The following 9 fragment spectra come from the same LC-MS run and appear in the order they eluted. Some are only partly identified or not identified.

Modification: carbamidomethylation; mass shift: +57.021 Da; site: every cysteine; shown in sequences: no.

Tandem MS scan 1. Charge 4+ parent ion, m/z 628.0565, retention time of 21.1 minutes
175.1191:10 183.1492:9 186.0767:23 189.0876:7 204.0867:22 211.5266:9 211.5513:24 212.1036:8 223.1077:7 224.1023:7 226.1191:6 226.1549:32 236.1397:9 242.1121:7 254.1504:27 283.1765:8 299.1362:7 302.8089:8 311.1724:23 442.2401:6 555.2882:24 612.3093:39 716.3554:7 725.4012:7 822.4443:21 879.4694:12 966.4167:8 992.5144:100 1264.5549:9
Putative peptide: GPVGPSGP[Oxidation]P[Oxidation]GKDGTSGHP[Oxidation]GPIGP[Oxidation]P[Oxidation]GPR [unlikely] or GPVGP[Oxidation]SGPP[Oxidation]GKDGTSGHP[Oxidation]GPIGP[Oxidation]P[Oxidation]GPR [unlikely]
Too few site-determining ions to place the modification firmly.
Measured neutral mass: 2508.197 Da
Peak assignments for the leading candidate: 175.1191 y1; 189.0876 internal TS; 224.1023 internal GPS-H2O; 226.1549 a3; 236.1397 b3-H2O; 242.1121 internal GPS; 254.1504 b3; 283.1765 a4; 299.1362 internal GPSG; 311.1724 b4; 442.2401 y4; 555.2882 y5; 612.3093 y6; 716.3554 y15 2+; 725.4012 y7; 822.4443 y8; 879.4694 y9; 992.5144 y10

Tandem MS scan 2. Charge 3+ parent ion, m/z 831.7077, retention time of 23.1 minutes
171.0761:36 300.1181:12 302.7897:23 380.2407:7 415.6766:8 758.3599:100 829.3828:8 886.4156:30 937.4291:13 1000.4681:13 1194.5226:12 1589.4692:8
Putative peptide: GDAGPAGPKGEP[Oxidation]GSP[Oxidation]GENGAP[Oxidation]GQMGPR [unlikely]
Measured neutral mass: 2492.101 Da
Peak assignments: 171.0761 internal P[Oxidation]G; 300.1181 internal GEP[Oxidation]; 758.3599 y7; 829.3828 y8; 886.4156 y9; 937.4291 b11; 1000.4681 y10; 1194.5226 b14

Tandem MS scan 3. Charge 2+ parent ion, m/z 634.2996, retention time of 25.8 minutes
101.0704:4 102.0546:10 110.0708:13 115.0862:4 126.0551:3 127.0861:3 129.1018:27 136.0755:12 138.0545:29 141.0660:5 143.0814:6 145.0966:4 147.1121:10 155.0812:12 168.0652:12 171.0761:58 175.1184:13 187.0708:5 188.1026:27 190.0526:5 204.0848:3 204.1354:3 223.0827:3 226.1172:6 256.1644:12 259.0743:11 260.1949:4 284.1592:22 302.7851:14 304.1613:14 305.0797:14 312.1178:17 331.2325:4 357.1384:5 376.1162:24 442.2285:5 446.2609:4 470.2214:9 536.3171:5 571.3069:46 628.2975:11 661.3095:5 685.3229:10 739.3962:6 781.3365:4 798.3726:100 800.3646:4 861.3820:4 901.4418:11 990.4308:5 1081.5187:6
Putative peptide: GEP[Oxidation]GLP[Oxidation]GPP[Oxidation]GEGR [likely]
Measured neutral mass: 1266.585 Da
Peak assignments: 102.0546 Imm-E; 175.1184 y1; 187.0708 b2; 284.1592 internal P[Oxidation]GL; 357.1384 b4; 442.2285 a5; 470.2214 b5; 628.2975 y6; 685.3229 y7; 781.3365 y8-NH3; 798.3726 y8; 1081.5187 y11

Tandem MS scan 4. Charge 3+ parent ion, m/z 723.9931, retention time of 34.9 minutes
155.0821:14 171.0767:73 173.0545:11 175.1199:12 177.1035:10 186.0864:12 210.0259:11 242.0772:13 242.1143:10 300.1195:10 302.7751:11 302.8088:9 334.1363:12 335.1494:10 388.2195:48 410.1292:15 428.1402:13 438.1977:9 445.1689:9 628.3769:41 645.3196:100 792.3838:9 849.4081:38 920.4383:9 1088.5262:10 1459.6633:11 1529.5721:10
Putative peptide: GSDGQP[Oxidation]GPP[Oxidation]GPP[Oxidation]GTAGFP[Oxidation]GSP[Oxidation]GAK [unlikely]
Measured neutral mass: 2168.957 Da
Peak assignments: 155.0821 internal GP; 171.0767 internal P[Oxidation]G; 173.0545 internal DG; 186.0864 internal GQ; 242.0772 b3-H2O; 242.1143 internal QP[Oxidation]; 388.2195 y4; 428.1402 b5-NH3; 438.1977 internal P[Oxidation]GPP[Oxidation]G; 445.1689 b5; 645.3196 y7; 792.3838 y8; 849.4081 y9; 920.4383 y10

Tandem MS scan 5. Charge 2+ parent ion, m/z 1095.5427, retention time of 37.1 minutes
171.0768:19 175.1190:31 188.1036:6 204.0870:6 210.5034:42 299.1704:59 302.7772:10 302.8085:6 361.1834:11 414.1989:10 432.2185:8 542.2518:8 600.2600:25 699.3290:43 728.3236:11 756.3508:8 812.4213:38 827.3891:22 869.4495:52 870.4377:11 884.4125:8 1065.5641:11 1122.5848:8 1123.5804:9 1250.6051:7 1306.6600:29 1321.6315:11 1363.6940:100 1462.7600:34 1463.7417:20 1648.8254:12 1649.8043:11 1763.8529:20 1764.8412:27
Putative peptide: GAP[Oxidation]GKDGEVGPSGPVGPP[Oxidation]GLAGER [likely]
Measured neutral mass: 2189.071 Da
Peak assignments: 171.0768 internal P[Oxidation]G; 175.1190 y1; 299.1704 internal P[Oxidation]GK; 361.1834 y3; 414.1989 internal P[Oxidation]GKD; 432.2185 y4; 542.2518 b6; 600.2600 internal P[Oxidation]GKDGE; 728.3236 b8; 812.4213 y8; 827.3891 b9; 869.4495 y9; 884.4125 b10; 1065.5641 y11; 1122.5848 y12; 1123.5804 y12 M+1; 1306.6600 y14; 1321.6315 b15; 1363.6940 y15; 1462.7600 y16; 1648.8254 y18; 1763.8529 y19; 1764.8412 y19 M+1

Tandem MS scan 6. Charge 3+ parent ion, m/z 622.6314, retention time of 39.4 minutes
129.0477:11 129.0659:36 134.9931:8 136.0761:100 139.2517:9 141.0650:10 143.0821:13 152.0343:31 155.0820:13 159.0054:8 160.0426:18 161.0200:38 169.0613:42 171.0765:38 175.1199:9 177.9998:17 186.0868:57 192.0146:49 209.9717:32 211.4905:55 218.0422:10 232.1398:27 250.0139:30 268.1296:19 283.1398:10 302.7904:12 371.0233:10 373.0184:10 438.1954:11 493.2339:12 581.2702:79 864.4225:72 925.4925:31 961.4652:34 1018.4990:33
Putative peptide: GQP[Oxidation]GPP[Oxidation]GPQGPP[Oxidation]GIGYEGR [unlikely]
Measured neutral mass: 1864.872 Da
Peak assignments: 136.0761 Imm-Y; 143.0821 internal P[Oxidation]G-CO; 155.0820 internal GP; 169.0613 b2-NH3; 171.0765 internal P[Oxidation]G; 175.1199 y1; 186.0868 b2; 232.1398 y2; 268.1296 internal P[Oxidation]GP; 283.1398 internal GPQ; 581.2702 y5; 864.4225 y8; 961.4652 y9; 1018.4990 y10

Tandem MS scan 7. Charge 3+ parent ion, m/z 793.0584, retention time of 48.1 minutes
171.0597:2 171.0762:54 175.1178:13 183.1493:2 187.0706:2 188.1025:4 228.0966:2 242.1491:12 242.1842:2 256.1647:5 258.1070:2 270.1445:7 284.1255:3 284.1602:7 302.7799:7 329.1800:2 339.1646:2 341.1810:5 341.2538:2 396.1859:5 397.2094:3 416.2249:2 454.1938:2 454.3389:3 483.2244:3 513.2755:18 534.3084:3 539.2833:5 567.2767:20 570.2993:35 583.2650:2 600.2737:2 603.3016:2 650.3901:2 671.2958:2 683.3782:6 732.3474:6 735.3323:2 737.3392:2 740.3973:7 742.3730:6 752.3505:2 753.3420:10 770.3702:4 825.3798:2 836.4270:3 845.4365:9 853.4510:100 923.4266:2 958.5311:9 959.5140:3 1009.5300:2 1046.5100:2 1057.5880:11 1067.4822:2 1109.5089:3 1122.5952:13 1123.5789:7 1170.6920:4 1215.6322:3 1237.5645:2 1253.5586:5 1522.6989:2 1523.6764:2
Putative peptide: unassigned
Measured neutral mass: 2376.153 Da

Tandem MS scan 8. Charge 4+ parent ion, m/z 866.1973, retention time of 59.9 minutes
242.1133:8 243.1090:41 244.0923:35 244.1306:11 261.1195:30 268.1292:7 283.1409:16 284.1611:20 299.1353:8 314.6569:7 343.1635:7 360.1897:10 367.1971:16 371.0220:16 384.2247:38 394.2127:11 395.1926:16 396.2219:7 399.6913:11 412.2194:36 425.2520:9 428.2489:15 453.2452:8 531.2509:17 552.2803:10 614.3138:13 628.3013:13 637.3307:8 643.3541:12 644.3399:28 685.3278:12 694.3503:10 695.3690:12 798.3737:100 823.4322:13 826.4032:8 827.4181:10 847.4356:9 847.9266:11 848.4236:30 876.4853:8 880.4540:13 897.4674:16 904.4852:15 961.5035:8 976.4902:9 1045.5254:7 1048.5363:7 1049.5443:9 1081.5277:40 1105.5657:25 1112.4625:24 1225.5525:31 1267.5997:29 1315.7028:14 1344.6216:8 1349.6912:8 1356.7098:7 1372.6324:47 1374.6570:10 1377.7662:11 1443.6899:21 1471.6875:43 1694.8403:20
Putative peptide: GPSGIP[Oxidation]GLQGPAGPIGP[Oxidation]QGLP[Oxidation]GLKGEP[Oxidation]GLP[Oxidation]GPP[Oxidation]GEGR [unlikely]
Measured neutral mass: 3460.760 Da
Peak assignments: 242.1133 b3; 244.0923 internal GEG; 268.1292 internal P[Oxidation]GP; 283.1409 internal QGP; 284.1611 internal GIP[Oxidation]; 299.1353 b4; 314.6569 y6 2+; 343.1635 y7 2+; 384.2247 a5; 394.2127 b5-H2O; 396.2219 internal LQGP; 399.6913 y8 2+; 412.2194 b5; 428.2489 internal LKGE; 531.2509 y5; 628.3013 y6; 685.3278 y7; 695.3690 b8; 798.3737 y8; 823.4322 b9; 880.4540 b10; 1045.5254 y21 2+; 1048.5363 b12; 1049.5443 b12 M+1; 1081.5277 y11; 1105.5657 b13; 1267.5997 y13; 1315.7028 b15

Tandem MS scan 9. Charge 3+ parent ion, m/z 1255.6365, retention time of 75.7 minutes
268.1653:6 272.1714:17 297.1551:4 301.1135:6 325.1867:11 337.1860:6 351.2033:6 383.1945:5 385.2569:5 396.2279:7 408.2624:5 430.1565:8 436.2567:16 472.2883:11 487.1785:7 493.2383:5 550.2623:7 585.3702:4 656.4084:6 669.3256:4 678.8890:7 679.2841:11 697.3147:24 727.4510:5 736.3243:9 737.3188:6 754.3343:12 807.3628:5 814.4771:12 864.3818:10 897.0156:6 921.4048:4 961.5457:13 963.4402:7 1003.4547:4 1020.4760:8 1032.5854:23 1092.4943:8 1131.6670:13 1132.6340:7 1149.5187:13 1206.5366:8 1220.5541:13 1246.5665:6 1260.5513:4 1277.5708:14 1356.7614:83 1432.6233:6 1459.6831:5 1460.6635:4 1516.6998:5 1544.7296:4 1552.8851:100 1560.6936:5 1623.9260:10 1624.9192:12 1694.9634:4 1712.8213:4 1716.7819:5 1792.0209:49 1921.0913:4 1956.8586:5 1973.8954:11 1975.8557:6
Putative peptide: DGQEGPIGPP[Oxidation]GPQGEQGVEGAPAAPVPQVAFSAALSLPR [likely]
Measured neutral mass: 3763.888 Da
Peak assignments: 268.1653 internal GPI; 272.1714 y2; 297.1551 internal GAPA; 301.1135 b3; 325.1867 internal VPQ; 337.1860 internal PAAP; 385.2569 y3; 430.1565 b4; 436.2567 internal PAAPV; 472.2883 y4; 487.1785 b5; 493.2383 internal PP[Oxidation]GPQ; 550.2623 internal PP[Oxidation]GPQG; 585.3702 y5; 656.4084 y6; 678.8890 y13 2+; 697.3147 b7; 727.4510 y7; 736.3243 b8-H2O; 737.3188 b8-NH3; 754.3343 b8; 814.4771 y8; 961.5457 y9; 1003.4547 b11-H2O; 1032.5854 y10; 1131.6670 y11; 1246.5665 b13; 1356.7614 y13; 1432.6233 b15; 1552.8851 y15; 1560.6936 b16; 1623.9260 y16; 1624.9192 y16 M+1; 1694.9634 y17; 1716.7819 b18; 1792.0209 y18; 1956.8586 b21-NH3; 1973.8954 b21

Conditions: Sample origin: Homo sapiens. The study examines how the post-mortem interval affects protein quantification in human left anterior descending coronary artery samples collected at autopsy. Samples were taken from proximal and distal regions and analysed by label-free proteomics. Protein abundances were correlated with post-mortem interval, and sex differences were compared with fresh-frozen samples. The sample: material: left anterior descending coronary artery, distal segment. Proteolysis was carried out with trypsin. The instrument was Q Exactive HF, and the fragmentation method was HCD.